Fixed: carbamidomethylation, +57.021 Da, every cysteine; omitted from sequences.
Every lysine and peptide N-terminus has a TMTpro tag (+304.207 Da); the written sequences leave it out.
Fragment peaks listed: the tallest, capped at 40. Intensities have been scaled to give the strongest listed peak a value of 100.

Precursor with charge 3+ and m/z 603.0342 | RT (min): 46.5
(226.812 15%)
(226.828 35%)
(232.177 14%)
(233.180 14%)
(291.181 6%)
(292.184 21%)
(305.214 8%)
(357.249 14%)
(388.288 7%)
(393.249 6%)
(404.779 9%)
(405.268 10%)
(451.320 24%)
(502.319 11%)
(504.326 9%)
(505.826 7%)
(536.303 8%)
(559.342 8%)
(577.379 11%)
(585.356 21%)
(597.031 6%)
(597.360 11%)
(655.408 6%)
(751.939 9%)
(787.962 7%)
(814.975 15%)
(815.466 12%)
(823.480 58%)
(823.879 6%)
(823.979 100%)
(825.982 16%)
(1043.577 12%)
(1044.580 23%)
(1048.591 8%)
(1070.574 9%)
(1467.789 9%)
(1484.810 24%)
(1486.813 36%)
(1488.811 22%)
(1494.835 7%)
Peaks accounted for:
451.32 y_1
655.41 y_3
1070.57 y_7
404.78 b_2²⁺
291.18 y_2-NH3²⁺
597.03 prec-H2O³⁺
597.36 prec-NH3³⁺
305.21 cleaved tag
First choice: KATENGFK
Certainty: 90%
Bonds covered: 4 of 7
Order not fixed by the main ion series: T3-N5, G6-F7

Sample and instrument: Protein cleavage by trypsin. Spectra from Orbitrap Fusion Lumos.